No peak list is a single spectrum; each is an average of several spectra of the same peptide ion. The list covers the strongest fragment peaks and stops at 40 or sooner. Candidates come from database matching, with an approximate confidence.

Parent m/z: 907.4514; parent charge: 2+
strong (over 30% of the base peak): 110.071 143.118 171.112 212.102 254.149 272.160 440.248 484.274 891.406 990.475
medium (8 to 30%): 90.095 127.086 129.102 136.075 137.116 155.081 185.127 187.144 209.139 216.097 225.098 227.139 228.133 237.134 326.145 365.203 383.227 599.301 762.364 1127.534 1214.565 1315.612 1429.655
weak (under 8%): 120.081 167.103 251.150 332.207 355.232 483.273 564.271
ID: GITINTSHVEYDTPTR(+10)
Assignment confidence: very strong
Formula: C71[13C]6H122N18[15N]4O28
Share of listed intensity explained: 75%
Backbone bonds with an ion: 13 of 15
Stretches of unproven order: G1-I2, P14-T15
Peaks accounted for: 110.071: imm H, 136.075: imm Y, 143.118: a2, 171.112: b2, 185.127: y1, 209.139: int. HV-CO, 216.097: int. NT, 225.098: int. SH, 228.133: int. IN, 237.134: int. HV, 254.149: b3-H2O, 272.160: b3, 326.145: int. TSH, 383.227: y3, 484.274: y4, 564.271: y9²⁺, 599.301: y5, 762.364: y6, 891.406: y7, 990.475: y8, 1127.534: y9, 1214.565: y10, 1315.612: y11, 1429.655: y12

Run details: Derived from Escherichia coli. The data were collected using HCD fragmentation.